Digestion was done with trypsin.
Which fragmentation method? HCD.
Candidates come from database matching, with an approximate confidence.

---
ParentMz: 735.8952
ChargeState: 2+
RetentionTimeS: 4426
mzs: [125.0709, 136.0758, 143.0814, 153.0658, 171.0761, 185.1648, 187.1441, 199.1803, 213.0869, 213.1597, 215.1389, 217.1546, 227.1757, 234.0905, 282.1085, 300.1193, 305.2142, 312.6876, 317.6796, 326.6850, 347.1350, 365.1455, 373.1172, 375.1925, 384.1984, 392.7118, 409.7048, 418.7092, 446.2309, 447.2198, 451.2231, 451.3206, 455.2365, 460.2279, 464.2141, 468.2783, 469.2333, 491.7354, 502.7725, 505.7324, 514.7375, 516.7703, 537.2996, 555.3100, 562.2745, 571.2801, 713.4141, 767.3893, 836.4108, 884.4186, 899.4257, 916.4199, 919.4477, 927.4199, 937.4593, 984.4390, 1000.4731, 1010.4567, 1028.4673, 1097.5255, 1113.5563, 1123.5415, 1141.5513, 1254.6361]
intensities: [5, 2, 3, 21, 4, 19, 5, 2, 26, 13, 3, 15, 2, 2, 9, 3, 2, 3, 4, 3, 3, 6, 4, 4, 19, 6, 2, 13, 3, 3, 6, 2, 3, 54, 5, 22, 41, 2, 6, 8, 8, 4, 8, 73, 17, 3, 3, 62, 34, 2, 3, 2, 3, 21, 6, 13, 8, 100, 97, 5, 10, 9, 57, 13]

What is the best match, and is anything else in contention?
(tmtpro)-YSPDC(cam)TIIVV 99%

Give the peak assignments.
ion	m/z
immonium Y	136.0758
internal IV-28	185.1648
internal TI-28	187.1441
internal II-28	199.1803
internal PD	213.0869
internal IV	213.1597
internal TI	215.1389
y2	217.1546
internal II	227.1757
internal SPD-18	282.1085
internal SPD	300.1193
cleaved tag	305.2142
internal PDC(cam)	373.1172
b1	468.2783
b2-18	537.2996
b2	555.3100
b4	767.3893
a5	899.4257
b5	927.4199
a6	1000.4731
b6-18	1010.4567
b6	1028.4673
a7	1113.5563
b7-18	1123.5415
b7	1141.5513
b8	1254.6361

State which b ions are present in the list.
b1, b2, b4, b5, b6, b7 and b8.

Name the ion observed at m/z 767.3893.
At m/z 767.3893: b4, corresponding to the first 4 residues (YSPD), charge 1+.

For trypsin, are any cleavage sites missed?
Missed cleavages: none.